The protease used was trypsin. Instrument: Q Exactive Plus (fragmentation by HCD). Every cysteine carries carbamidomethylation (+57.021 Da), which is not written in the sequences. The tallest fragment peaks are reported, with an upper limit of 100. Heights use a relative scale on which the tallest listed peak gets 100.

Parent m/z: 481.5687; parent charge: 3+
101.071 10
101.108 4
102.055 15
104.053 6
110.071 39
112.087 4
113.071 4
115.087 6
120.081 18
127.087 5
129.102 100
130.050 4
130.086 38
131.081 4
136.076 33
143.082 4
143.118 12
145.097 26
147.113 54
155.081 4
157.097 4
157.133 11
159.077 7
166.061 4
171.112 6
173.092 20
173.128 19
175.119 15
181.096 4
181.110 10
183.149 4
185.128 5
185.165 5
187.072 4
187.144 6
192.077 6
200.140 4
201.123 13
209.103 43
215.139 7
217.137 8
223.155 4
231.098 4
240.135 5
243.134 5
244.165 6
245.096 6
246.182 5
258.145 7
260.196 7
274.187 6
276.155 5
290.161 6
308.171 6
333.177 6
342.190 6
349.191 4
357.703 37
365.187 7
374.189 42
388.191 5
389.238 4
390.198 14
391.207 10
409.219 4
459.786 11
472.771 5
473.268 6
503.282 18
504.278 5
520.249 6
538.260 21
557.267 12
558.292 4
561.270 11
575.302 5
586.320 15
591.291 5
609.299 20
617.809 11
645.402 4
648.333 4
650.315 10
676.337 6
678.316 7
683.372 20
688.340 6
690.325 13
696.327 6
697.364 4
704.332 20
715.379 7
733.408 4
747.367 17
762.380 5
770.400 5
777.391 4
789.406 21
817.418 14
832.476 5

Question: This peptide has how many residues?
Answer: Number of residues: 14.

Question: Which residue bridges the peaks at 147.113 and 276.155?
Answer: The gap equals 129.042 and corresponds to glutamate (E), which has a residue mass of 129.043.

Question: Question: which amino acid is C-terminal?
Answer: Residue: lysine (K).

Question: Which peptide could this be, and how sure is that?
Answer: HAVTEASPM(ox)LGGEK
Match probability: 99%

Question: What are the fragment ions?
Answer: 129.102: y1-H2O, 147.113: y1, 209.103: b2, 374.189: y7 2+, 110.071: imm. H, 130.086: y1-NH3, 538.260: b5, 683.372: y7-CH4SO, 609.299: b6, 503.282: y5, 747.367: y7, 586.320: y6-CH4SO, 102.055: imm. E, 390.198: y4, 391.207: b4-H2O, 181.110: a2, 650.315: y6, 258.145: y2-H2O, 678.316: b7-H2O, 365.187: y7-H2O 2+, 520.249: b5-H2O, 290.161: b3-H2O, 342.190: y7-CH4SO 2+, 308.171: b3, 104.053: imm. M, 333.177: y3, 696.327: b7, 276.155: y2, 388.191: b8-H2O 2+, 770.400: y8-CH4SO, 591.291: b6-H2O, 101.108: imm. K, 409.219: b4

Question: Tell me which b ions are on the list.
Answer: b2, b3, b4, b5, b6 and b7.

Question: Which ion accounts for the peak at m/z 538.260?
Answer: The ion at m/z 538.260 is b5, corresponding to the first 5 residues (HAVTE), charge 1+.

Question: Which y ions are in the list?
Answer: y1, y2, y3, y4, y5, y6 and y7.

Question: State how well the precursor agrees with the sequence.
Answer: The computed m/z is 481.5697; the error is therefore -2.0 ppm.